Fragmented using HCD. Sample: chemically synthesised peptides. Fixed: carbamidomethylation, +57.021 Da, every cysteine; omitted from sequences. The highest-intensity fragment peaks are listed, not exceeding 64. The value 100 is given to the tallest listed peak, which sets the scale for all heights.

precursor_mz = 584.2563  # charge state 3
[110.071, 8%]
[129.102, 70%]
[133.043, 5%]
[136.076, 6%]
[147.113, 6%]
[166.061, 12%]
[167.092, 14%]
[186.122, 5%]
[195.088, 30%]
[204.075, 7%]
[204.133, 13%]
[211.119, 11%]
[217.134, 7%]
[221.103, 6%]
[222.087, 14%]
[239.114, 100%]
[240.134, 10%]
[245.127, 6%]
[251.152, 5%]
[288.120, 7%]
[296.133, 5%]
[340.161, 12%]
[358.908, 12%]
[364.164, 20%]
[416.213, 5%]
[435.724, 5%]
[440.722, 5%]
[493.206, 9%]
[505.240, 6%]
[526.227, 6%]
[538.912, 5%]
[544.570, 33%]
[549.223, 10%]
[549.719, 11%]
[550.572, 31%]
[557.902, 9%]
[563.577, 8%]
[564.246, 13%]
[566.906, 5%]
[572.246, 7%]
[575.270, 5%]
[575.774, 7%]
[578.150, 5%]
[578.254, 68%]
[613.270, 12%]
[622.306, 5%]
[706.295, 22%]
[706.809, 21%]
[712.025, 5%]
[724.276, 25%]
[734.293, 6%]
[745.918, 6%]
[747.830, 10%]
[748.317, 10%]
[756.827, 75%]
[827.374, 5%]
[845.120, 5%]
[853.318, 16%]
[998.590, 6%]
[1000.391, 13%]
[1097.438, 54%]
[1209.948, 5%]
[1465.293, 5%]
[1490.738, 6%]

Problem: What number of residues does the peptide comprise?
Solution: It contains 15 residues.

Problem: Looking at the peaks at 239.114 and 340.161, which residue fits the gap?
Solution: Peak-to-peak difference 101.047; matches threonine (T), residue mass 101.048.

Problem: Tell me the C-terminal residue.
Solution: K = lysine.

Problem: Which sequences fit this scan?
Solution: THTGEKPFECAECGK [99%]

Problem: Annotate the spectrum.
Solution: 110.07 immonium H | 129.10 y(1)-H2O | 133.04 immonium C(cam) | 147.11 y(1) | 186.12 y(2)-H2O | 204.13 y(2) | 211.12 a(2) | 217.13 int(PF-CO) | 221.10 b(2)-H2O | 239.11 b(2) | 245.13 int(PF) | 288.12 int(TGE) | 296.13 int(HTG) | 340.16 b(3) | 364.16 y(3) | 416.21 int(TGEK) | 440.72 b(8)-H2O^2 | 493.21 y(4) | 505.24 b(9)-H2O^2 | 526.23 b(5) | 549.22 y(9)^2 | 550.57 y(14)^3 | 564.25 y(5) | 578.25 parent-H2O^3 | 613.27 y(10)^2 | 706.30 y(12)^2 | 724.28 y(6) | 747.83 y(13)-H2O^2 | 748.32 y(13)-NH3^2 | 756.83 y(13)^2 | 853.32 y(7) | 1000.39 y(8) | 1097.44 y(9)